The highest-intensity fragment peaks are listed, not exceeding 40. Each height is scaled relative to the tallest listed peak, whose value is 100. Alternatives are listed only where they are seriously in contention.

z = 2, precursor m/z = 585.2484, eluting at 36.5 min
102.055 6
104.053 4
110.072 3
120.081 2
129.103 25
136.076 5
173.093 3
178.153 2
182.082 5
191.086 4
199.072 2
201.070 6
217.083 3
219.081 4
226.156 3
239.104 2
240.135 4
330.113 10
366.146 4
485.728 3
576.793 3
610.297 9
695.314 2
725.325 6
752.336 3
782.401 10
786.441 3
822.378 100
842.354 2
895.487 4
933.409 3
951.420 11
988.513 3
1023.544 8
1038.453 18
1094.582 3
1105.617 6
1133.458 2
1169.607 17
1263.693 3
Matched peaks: {"E immonium": 102.055, "M immonium": 104.053, "Y immonium": 136.076, "y1": 182.082, "a2": 191.086, "int(SE-H2O)": 199.072, "b2-H2O": 201.070, "int(SE)": 217.083, "b2": 219.081, "y2": 239.104, "b3-H2O": 330.113, "y6": 610.297, "y7": 725.325, "y8": 822.378, "y9-H2O": 933.409, "y9": 951.420, "y10": 1038.453}
Peptide call: MSEPDGRASGY [99%]
Modified residues: none
Molecular formula: C47H72N14O19S
Intensity explained: 63%
Neutral mass: 1168.482 Da
Order taken from the database: G6-S9

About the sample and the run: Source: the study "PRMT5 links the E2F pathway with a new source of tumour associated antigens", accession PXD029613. Taxon: Homo sapiens. Sample details: strain: HCT116; material: colon cancer cells. The peptides went into the measurement without being digested by a protease. Which instrument? Orbitrap Fusion Lumos.